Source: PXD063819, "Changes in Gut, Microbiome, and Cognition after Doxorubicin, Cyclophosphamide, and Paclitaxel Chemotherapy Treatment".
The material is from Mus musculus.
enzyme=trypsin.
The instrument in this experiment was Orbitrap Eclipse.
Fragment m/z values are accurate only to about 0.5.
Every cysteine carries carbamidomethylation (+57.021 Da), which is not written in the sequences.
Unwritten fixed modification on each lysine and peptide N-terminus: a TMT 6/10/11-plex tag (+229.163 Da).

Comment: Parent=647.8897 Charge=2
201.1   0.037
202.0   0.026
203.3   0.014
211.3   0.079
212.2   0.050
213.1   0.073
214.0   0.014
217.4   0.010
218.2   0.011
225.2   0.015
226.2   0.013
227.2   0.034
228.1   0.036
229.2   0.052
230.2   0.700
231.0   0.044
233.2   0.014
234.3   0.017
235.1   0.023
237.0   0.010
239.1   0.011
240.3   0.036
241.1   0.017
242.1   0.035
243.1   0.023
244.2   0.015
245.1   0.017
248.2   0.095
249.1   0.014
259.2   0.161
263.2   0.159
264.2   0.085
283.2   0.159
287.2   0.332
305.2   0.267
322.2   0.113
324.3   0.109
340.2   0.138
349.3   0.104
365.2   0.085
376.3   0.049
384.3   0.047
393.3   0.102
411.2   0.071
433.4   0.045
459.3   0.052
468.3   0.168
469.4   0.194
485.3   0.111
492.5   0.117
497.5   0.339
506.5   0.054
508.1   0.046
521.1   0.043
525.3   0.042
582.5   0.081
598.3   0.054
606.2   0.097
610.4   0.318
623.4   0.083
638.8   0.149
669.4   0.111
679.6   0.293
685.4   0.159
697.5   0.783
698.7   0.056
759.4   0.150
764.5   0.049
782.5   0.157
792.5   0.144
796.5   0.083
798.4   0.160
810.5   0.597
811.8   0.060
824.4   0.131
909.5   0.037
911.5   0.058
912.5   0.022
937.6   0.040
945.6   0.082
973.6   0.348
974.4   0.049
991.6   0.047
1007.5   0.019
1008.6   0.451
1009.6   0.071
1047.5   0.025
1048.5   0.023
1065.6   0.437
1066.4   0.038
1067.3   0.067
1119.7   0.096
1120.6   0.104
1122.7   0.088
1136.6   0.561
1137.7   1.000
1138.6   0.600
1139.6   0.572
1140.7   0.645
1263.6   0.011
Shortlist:
* GPILSIYFR, probability 0.99
Molecular formula: C60[13C]4H100N13[15N]O14
Calculated mass: 1293.7648 Da
Mass error: +0.0 ppm
Protein match: Glyoxalase domain-containing protein 5 (Glod5, Q9D8I3)
Position in protein: 125-133
Measured neutral mass: 1293.765 Da
Fragment assignments:
b5 697.5
b6 810.5
y8 1008.6
b7 973.6
b3 497.5
b1 287.2
b4 610.4
y2-NH3 305.2
a3 469.4
y3-NH3 468.3
a1 259.2
y6 798.4
y5 685.4
prec-H2O++ 638.8
b6-H2O 792.5
y2 322.2
y3 485.3
b8 1120.6
a7 945.6
a4 582.5
y8 isotope 1009.6
y7 911.5
y4 598.3
b7 isotope 974.4
b2 384.3
y8-NH3 991.6
y7 isotope 912.5